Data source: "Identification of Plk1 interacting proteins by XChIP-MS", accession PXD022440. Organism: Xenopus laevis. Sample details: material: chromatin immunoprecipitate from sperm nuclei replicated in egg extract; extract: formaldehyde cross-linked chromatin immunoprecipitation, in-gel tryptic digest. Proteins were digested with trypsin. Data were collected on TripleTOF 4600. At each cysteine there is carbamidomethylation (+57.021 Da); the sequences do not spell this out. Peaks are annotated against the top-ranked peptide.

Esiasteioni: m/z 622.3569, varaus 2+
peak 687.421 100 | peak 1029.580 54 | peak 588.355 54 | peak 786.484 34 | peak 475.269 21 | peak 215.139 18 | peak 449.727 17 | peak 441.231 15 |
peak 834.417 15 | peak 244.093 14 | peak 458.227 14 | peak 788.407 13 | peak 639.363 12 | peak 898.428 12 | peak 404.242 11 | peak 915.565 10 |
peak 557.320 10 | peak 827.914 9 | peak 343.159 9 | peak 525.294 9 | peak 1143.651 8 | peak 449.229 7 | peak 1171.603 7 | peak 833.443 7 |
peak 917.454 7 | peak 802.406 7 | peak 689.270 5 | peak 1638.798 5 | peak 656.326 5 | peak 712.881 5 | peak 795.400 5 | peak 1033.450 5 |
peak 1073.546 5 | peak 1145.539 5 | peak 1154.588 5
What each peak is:
687.421  y(7)
1029.580  y(10)
588.355  y(6)
786.484  y(8)
475.269  y(5)
215.139  b(2)
244.093  internal-NE
458.227  b(4)
Peptide: TLNEVVIASAAR
Probability correct: 90%
Other contenders: none in contention
PTMs: none | Elemental formula: C53H94N16O18 | Calculated monoisotopic mass: 1242.6932 Da | Matched intensity: 57% | Neutral mass: 1242.699 Da